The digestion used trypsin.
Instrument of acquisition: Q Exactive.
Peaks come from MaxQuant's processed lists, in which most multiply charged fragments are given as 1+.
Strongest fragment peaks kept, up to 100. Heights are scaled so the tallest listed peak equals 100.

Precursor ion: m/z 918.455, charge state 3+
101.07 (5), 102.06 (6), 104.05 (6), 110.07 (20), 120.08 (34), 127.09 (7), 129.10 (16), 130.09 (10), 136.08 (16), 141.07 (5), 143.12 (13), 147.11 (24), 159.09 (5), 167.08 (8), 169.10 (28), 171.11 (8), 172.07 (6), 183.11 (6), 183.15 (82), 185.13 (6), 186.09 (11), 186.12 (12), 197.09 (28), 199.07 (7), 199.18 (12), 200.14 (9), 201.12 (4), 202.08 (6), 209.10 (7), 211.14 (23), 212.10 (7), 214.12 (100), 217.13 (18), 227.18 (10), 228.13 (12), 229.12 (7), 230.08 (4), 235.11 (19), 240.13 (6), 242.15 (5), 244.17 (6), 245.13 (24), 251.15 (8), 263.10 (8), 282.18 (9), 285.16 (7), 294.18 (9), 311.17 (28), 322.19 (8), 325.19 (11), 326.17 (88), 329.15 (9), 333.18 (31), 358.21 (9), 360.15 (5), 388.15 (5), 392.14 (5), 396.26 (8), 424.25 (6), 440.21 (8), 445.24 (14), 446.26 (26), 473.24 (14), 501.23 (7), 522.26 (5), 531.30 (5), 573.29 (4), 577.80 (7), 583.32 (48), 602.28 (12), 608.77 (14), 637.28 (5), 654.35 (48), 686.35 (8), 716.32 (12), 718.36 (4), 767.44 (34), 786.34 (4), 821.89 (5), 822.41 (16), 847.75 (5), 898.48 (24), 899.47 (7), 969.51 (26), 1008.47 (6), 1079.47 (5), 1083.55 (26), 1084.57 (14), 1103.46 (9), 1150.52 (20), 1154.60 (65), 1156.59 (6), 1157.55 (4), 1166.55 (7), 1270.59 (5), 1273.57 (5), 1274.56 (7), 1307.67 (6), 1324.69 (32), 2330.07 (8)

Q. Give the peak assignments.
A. 147.11 is y1 +K, 333.18 is y3 +GE, 446.26 is y4 +L, 583.32 is y5 +H, 654.35 is y6 +A, 767.44 is y7 +L, 898.48 is y8 +M, 969.51 is y9 +A, 1083.55 is y10 +N, 1154.60 is y11 +A, 577.80 is y11^2+, 1324.69 is y13 +GI, 214.12 is b2 +VN, 311.17 is b3 +P, 424.25 is b4 +I, 686.35 is b6 +DF, 129.10 is y1-18, 130.09 is y1-17, 1307.67 is y13-17, 197.09 is b2-17, 522.26 is b5-17, 186.12 is a2, 396.26 is a4, 143.12 is int LG-28, 171.11 is int LG, 172.07 is int GN, 183.15 is int PI-28, 185.13 is int IA, 186.09 is int AN, 200.14 is int NL-28, 201.12 is int ID-28, 202.08 is int NS, 209.10 is int AH, 211.14 is int PI, 212.10 is int NP, 228.13 is int NL, 229.12 is int ID, 235.11 is int DF-28, 242.15 is int GIA, 245.13 is int ML, 251.15 is int HL, 263.10 is int DF, 285.16 is int GNL, 322.19 is int LAH, 325.19 is int NPI, 326.17 is int PID, 388.15 is int NSEG, 392.14 is int DFE, 440.21 is int NPID, 473.24 is int PIDF, 602.28 is int PIDFE, 102.06 is Imm-E, 104.05 is Imm-M, 110.07 is Imm-H, 120.08 is Imm-F

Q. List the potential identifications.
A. VNPIDFENSEGNLGIANAMLAHLGEK (prob. 99%)

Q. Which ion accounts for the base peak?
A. Peak m/z 214.12 -> b2: the first 2 residues (VN), charge 1+.

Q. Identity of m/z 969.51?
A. Peak m/z 969.51 -> y9: the last 9 residues (AMLAHLGEK), charge 1+.

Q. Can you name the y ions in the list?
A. y1, y3, y4, y5, y6, y7, y8, y9, y10, y11 and y13.